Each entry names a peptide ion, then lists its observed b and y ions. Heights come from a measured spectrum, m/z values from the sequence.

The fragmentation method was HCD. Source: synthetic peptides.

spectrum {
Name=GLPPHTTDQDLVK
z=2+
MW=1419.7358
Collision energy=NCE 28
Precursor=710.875
1274.638 [1%] = b12
1250.638 [2%] = y11
1175.569 [1%] = b11
1153.585 [9%] = y10
1062.485 [1%] = b10
1056.532 [2%] = y9
919.473 [3%] = y8
819.400 [1%] = b8
818.425 [2%] = y7
717.378 [1%] = y6
625.822 [100%] = y11(2+)
603.325 [1%] = b6
602.351 [2%] = y5
577.296 [5%] = y10(2+)
531.746 [1%] = b10(2+)
528.770 [9%] = y9(2+)
502.277 [1%] = b5
474.292 [1%] = y4
365.218 [1%] = b4
359.265 [2%] = y3
268.166 [1%] = b3
246.181 [2%] = y2
171.113 [1%] = b2
147.113 [3%] = y1
}

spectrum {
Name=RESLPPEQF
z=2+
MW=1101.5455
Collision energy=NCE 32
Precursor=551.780
937.474 [12%] = b8
809.415 [78%] = b7
617.293 [37%] = y5
583.320 [17%] = b5
520.240 [6%] = y4
486.267 [100%] = b4
373.183 [8%] = b3
294.145 [9%] = y2
292.164 [27%] = b5(2+)
166.086 [35%] = y1
}

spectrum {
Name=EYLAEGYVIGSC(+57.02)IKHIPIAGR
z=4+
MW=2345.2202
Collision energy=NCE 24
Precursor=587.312
971.022 [1%] = y18(2+)
935.504 [4%] = y17(2+)
925.430 [2%] = b8
917.464 [1%] = b16(2+)
870.983 [11%] = y16(2+)
860.922 [1%] = b15(2+)
842.472 [4%] = y15(2+)
826.362 [4%] = b7
763.457 [2%] = y7
760.940 [21%] = y14(2+)
739.733 [1%] = y20(3+)
711.406 [42%] = y13(2+)
685.379 [33%] = y19(3+)
663.298 [1%] = b6
654.864 [41%] = y12(2+)
647.684 [100%] = y18(3+)
626.353 [4%] = y11(2+)
624.005 [56%] = y17(3+)
580.991 [71%] = y16(3+)
561.984 [6%] = y15(3+)
513.314 [41%] = y5
507.629 [8%] = y14(3+)
477.234 [1%] = b4
474.606 [7%] = y13(3+)
436.912 [2%] = y12(3+)
416.262 [1%] = y4
406.197 [3%] = b3
382.232 [2%] = y7(2+)
313.703 [1%] = y6(2+)
303.178 [1%] = y3
293.113 [12%] = b2
257.161 [16%] = y5(2+)
175.119 [1%] = y1
}